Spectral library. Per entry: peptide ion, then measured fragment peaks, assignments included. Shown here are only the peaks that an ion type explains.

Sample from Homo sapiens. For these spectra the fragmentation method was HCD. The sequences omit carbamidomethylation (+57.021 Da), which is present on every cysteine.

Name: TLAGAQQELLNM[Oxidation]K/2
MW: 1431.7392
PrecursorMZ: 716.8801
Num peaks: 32
129.0664 4 internal AG
129.1030 5 y1-H2O
130.0868 3 y1-NH3
147.1144 2 y1
185.1308 3 internal LA
187.1454 100 a2
200.1044 13 internal AQ
215.1401 38 b2
230.1511 2 y2-CH4SO
257.1249 5 internal QQ
262.0878 4 internal NM[Oxidation]
268.1673 5 b3-H2O
286.1796 4 b3
294.1504 15 y2
325.1903 11 b4-H2O
328.1629 8 internal AQQ
344.1976 16 y3-CH4SO
391.1674 19 y3-NH3
396.2267 11 b5-H2O
408.1941 37 y3
457.2796 16 y4-CH4SO
521.2799 22 y4
570.3666 14 y5-CH4SO
634.3614 16 y5
699.4127 11 y6-CH4SO
763.4058 14 y6
874.4424 10 y7-NH3
891.4611 5 y7
1002.5015 5 y8-NH3
1083.5934 12 y10-CH4SO
1147.5922 5 y10
1218.6078 4 y11
Match probability: 99%

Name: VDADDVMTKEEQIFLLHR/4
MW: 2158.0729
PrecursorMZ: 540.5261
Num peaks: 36
110.0720 12 imm. H
120.0814 69 imm. F
158.0929 5 y1-NH3
159.0770 55 internal DA-CO
175.1196 61 y1
187.0721 46 internal DA
187.1083 56 a2
212.1396 4 internal TK-H2O
215.1033 59 b2
230.1505 15 internal TK
231.0615 6 internal DD
251.1515 6 internal LH
258.1088 4 internal EQ
261.1613 8 y4-NH3++
286.1403 4 b3
294.1676 5 y2-H2O
295.1514 7 y2-NH3
302.0989 44 internal DAD
312.1789 40 y2
330.1304 9 internal DDV
361.1902 4 internal MTK
373.1736 9 a4
401.1684 10 b4
417.1264 21 internal DADD
425.2633 68 y3
490.2357 7 internal MTKE
498.1869 4 b5-H2O
515.2473 5 internal KEEQ
516.1929 12 b5
521.3212 4 y4-NH3
538.3478 75 y4
685.4166 100 y5
798.5024 22 y6
926.5589 9 y7
1055.5940 13 y8
1184.6470 10 y9
Match probability: 99%

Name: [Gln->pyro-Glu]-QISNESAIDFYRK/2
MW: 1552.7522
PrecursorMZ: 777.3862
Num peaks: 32
120.0817 9 imm. F
129.1028 12 y1-H2O
130.0868 9 y1-NH3
136.0765 9 imm. Y
147.1131 22 y1
184.0722 6 internal SN-H2O
197.1288 30 a2
201.1239 14 internal IS
202.0828 38 internal SN
225.1245 7 b2
244.0935 28 internal NE
303.2143 30 y2
312.1576 7 b3
331.1255 27 internal SNE
398.2024 11 a4
408.1868 12 b4-H2O
426.2009 29 b4
466.2803 22 y3
555.2430 96 b5
613.3475 74 y4
624.2657 23 b6-H2O
625.2585 8 b6-NH3
695.3015 26 b7-H2O
711.3558 11 y5-NH3
728.3746 100 y5
768.8853 8 prec-NH3++
841.4577 75 y6
912.4915 48 y7
999.5252 93 y8
1111.5555 9 y9-NH3
1128.5641 25 y9
1442.7408 7 y12
Match probability: 99%

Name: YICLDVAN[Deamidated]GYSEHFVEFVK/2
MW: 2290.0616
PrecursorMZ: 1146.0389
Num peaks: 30
110.0713 19 imm. H
120.0809 18 imm. F
129.1020 24 y1-H2O
130.0864 10 y1-NH3
133.0428 40 imm. C(cam)
136.0755 39 imm. Y
147.1124 21 y1
246.1262 29 internal IC-CO
246.1797 10 y2
249.1591 45 a2
274.1213 39 internal IC
277.1535 27 b2
387.2027 5 internal ICL
389.1479 100 internal CLD
393.2501 11 y3
437.1848 55 b3
488.2160 17 internal CLDV
502.2293 7 internal ICLD
522.2902 14 y4
621.3565 9 y5
665.2948 19 b5
764.3539 7 b6
768.4294 11 y6
905.4813 13 y7
1121.5471 7 y9
1122.5591 7 y9 isotope
1284.6096 8 y10
1341.6437 15 y11
1456.6752 26 y12
1527.7013 28 y13
Match probability: 99%